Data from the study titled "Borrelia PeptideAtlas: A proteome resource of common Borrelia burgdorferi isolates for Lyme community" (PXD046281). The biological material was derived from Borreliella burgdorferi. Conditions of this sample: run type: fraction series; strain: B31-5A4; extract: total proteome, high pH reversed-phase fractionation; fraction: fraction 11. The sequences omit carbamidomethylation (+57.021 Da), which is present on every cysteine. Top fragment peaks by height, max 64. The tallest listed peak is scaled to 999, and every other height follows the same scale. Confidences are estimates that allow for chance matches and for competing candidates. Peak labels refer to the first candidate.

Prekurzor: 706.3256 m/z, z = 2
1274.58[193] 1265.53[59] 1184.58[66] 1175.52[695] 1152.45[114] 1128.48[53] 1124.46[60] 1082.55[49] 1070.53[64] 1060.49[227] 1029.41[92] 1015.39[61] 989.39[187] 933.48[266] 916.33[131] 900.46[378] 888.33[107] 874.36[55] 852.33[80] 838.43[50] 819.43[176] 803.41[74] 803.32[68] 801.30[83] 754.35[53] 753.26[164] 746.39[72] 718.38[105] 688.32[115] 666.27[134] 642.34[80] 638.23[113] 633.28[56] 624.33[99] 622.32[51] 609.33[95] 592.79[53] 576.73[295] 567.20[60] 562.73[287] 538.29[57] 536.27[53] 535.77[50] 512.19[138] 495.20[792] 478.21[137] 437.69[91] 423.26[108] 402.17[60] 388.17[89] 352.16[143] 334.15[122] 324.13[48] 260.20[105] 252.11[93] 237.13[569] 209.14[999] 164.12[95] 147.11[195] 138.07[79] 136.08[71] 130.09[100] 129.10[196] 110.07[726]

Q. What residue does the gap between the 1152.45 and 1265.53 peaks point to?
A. The gap comes to 113.08. The residue that fits is leucine or isoleucine (L/I), residue mass 113.08.

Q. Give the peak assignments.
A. 110.07 immonium H, 129.10 y(1)-H2O, 130.09 y(1)-NH3, 136.08 immonium Y, 147.11 y(1), 209.14 a(2), 237.13 b(2), 260.20 y(2), 324.13 internal HAD, 334.15 b(3)-H2O, 352.16 b(3), 402.17 b(7)++, 423.26 y(3), 437.69 b(8)++, 478.21 internal PGHAD, 495.20 b(9)++, 512.19 b(4), 538.29 y(4), 576.73 b(10)++, 609.33 y(5), 633.28 b(11)++, 666.27 b(6), 746.39 y(6), 803.32 b(7), 803.41 y(7), 874.36 b(8), 900.46 y(8), 989.39 b(9), 1060.49 y(9), 1124.46 a(10), 1152.45 b(10), 1175.52 y(10), 1265.53 b(11), 1274.58 y(11)

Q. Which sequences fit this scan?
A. HVDCPGHADYIK
Chance of being right: 99%

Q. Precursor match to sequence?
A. Calc. m/z 706.3248, error +1.1 ppm.

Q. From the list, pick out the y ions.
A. y1, y2, y3, y4, y5, y6, y7, y8, y9, y10 and y11.